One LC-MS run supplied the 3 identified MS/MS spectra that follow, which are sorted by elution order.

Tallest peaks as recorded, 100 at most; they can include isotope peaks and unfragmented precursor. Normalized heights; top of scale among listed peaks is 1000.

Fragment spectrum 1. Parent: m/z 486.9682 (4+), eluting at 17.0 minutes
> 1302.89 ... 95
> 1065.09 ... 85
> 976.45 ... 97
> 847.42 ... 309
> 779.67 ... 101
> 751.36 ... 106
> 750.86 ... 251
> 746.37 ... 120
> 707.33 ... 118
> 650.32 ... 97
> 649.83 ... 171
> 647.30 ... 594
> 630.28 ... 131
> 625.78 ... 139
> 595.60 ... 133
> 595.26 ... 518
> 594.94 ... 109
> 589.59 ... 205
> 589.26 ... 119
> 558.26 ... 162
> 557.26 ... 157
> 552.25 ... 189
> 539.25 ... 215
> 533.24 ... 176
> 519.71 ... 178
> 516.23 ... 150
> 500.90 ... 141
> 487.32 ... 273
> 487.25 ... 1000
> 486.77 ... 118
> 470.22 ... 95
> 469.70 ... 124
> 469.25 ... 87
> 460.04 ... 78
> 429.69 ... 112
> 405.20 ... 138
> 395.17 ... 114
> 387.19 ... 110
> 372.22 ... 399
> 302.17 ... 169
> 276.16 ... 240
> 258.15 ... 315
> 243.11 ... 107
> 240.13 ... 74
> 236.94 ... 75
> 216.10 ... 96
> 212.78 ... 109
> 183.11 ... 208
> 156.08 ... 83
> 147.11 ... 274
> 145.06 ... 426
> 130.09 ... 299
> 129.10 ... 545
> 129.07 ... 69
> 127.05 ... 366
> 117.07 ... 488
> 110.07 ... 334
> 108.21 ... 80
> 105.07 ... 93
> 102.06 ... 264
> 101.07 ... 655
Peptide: GSQGDSDGKHETVNQEEK, probability 99%
Formula: C76H121N25O35; Calculated monoisotopic mass: 1943.8457 Da; Bonds covered: 14 of 17; Order taken from the database: G1-S2, G8-K9, N14-Q15
Peak annotations: 101.07 [imm(Q)], 647.30 [y_5], 129.10 [y_1-H2O], 117.07 [a_2], 145.06 [b_2], 127.05 [b_2-H2O], 110.07 [imm(H)], 258.15 [y_2-H2O], 847.42 [y_7], 130.09 [y_1-NH3], 147.11 [y_1], 102.06 [imm(E)], 750.86 [y_13^2], 276.16 [y_2], 539.25 [y_14^3], 649.83 [y_11^2], 558.26 [y_15^3], 557.26 [y_9^2], 516.23 [y_4-NH3], 500.90 [y_13^3], 405.20 [y_3], 630.28 [y_5-NH3], 746.37 [y_6], 707.33 [y_12^2], 387.19 [y_3-H2O], 243.11 [internal NQ], 751.36 [y_13^2 isotope], 976.45 [y_8], 650.32 [y_11^2 isotope], 216.10 [internal SQ]

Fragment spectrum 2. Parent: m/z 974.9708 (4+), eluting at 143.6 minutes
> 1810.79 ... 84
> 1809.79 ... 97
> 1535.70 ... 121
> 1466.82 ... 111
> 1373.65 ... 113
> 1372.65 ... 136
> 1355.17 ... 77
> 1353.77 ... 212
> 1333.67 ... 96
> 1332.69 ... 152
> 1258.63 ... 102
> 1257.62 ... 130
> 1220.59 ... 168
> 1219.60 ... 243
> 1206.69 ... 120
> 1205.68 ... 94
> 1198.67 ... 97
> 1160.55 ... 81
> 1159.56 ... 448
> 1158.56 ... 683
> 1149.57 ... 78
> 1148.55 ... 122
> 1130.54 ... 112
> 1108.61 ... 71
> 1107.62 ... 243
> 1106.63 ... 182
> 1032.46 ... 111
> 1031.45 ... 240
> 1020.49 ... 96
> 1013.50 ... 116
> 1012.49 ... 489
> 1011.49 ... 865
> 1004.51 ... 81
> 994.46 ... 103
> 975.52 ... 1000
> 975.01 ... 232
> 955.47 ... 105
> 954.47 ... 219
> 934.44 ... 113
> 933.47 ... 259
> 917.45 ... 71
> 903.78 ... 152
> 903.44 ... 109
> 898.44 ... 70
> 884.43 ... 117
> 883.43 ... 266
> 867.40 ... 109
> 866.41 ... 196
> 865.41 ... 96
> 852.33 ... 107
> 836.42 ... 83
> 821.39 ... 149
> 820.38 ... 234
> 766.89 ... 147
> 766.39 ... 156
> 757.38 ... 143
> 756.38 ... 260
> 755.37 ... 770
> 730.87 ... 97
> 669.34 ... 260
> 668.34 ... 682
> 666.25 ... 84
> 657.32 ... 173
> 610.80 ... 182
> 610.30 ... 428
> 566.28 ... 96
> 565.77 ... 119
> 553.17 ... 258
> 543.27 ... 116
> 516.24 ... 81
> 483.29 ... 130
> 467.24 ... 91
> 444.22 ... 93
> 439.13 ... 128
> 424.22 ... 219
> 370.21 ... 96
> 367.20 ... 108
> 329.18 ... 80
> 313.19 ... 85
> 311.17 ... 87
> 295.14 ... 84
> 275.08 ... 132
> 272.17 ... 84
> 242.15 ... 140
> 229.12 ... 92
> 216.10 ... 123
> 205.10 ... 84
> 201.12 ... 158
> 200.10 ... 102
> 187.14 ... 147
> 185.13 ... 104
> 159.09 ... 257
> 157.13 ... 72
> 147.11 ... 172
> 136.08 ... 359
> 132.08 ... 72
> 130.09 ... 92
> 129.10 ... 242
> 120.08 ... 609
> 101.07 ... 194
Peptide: DLDKANYLSQALQAGTVWINC[+57.0215]YDVFGAQSPFGGYK, probability 99%
Formula: C177H258N44O54S; Calculated monoisotopic mass: 3895.8516 Da; Bonds covered: 24 of 34; Order taken from the database: D1-L2, D3-A5, G15-I19, N20-C21, P30-F31, G33-Y34
Peak annotations: 1011.49 [y_10], 755.37 [y_7], 1158.56 [y_11], 668.34 [y_6], 120.08 [imm(F)], 1012.49 [y_10 isotope], 1159.56 [y_11 isotope], 610.30 [b_11^2], 136.08 [imm(Y)], 883.43 [y_8], 669.34 [y_6 isotope], 933.47 [b_8], 553.17 [internal NC[+57.0215]YD], 159.09 [imm(W)], 1219.60 [b_11], 129.10 [y_1-H2O], 820.38 [b_7], 424.22 [y_4], 954.47 [y_9], 866.41 [y_8-NH3], 101.07 [imm(Q)], 610.80 [b_11^2 isotope], 657.32 [b_6], 147.11 [y_1], 1220.59 [b_11 isotope], 201.12 [a_2], 766.39 [b_14^2], 1332.69 [b_12], 821.39 [b_7 isotope], 766.89 [b_14^2 isotope], 242.15 [internal LQ], 1372.65 [y_13], 275.08 [internal NC[+57.0215]], 1257.62 [y_12], 439.13 [internal C[+57.0215]YD], 216.10 [internal SQ], 1148.55 [b_10], 1535.70 [y_14], 565.77 [b_10-H2O^2], 884.43 [y_8 isotope], 1013.50 [y_10 2nd isotope], 543.27 [b_5], 1373.65 [y_13 isotope], 1130.54 [b_10-H2O], 367.20 [y_3], 955.47 [y_9 isotope], 185.13 [internal AL], 994.46 [y_10-NH3], 200.10 [internal QA], 1258.63 [y_12 isotope], 1809.79 [y_16], 730.87 [b_13^2], 865.41 [y_8-H2O], 370.21 [internal LQAG], 1020.49 [b_9], 566.28 [b_10-H2O^2 isotope], 444.22 [internal GTVW], 229.12 [b_2], 130.09 [y_1-NH3], 467.24 [b_8^2], 311.17 [internal LSQ-H2O], 313.19 [internal QAL], 205.10 [internal FG], 1810.79 [y_16 isotope], 836.42 [b_16-H2O^2], 1160.55 [y_11 2nd isotope], 329.18 [internal LSQ], 157.13 [internal AL-CO]

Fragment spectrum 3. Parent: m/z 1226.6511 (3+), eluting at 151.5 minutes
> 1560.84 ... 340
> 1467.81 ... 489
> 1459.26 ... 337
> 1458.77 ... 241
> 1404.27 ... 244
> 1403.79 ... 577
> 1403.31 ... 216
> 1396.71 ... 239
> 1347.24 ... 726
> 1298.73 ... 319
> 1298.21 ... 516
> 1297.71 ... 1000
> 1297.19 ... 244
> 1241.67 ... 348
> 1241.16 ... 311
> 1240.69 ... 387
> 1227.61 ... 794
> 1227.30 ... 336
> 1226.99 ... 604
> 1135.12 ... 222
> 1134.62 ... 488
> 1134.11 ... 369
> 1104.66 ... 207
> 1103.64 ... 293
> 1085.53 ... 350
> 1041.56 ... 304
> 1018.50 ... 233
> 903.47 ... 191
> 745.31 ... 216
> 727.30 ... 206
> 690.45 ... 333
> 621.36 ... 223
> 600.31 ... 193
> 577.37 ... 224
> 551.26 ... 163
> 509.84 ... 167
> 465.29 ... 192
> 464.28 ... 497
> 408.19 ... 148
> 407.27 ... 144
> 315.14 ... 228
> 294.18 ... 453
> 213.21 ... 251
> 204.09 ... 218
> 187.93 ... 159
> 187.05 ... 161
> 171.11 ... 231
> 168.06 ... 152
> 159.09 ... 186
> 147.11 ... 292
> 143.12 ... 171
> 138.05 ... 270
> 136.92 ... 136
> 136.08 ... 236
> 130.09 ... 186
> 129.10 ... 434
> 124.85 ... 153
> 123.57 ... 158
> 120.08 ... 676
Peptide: GLSDGEWQLVLNVWGKVEADLAGHGQEVLIGLFK, probability 90%
Formula: C169H261N43O49; Calculated monoisotopic mass: 3676.9253 Da; Bonds covered: 14 of 33; Order taken from the database: G1-L2, S3-W7, L9-V10, L11-V13, W14-A22, G25-V28
Peak annotations: 1297.71 [y_12], 120.08 [imm(F)], 464.28 [y_4], 1134.62 [y_21^2 isotope], 294.18 [y_2], 129.10 [y_1-H2O], 1240.69 [y_11], 1134.11 [y_21^2], 1085.53 [b_10], 690.45 [y_6], 1103.64 [y_10], 147.11 [y_1], 1297.19 [y_24^2], 171.11 [b_2], 315.14 [internal WQ], 577.37 [y_5], 1135.12 [y_21^2 2nd isotope], 1403.31 [y_26^2], 745.31 [b_7], 1104.66 [y_10 isotope], 727.30 [b_7-H2O], 465.29 [y_4 isotope], 159.09 [imm(W)], 130.09 [y_1-NH3], 143.12 [a_2], 407.27 [y_3]

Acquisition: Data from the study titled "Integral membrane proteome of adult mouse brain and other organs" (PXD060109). Organism: Mus musculus. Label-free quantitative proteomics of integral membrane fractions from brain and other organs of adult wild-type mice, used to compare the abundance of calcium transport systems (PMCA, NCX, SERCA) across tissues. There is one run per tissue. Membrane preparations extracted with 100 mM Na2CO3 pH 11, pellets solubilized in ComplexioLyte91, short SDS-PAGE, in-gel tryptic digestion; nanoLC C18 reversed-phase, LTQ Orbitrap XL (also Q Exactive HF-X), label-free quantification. Recorded for this sample: genotype: wild type; material: heart; extract: integral membrane fraction (carbonate-extracted); time: adult. Enzyme used for proteolysis: trypsin.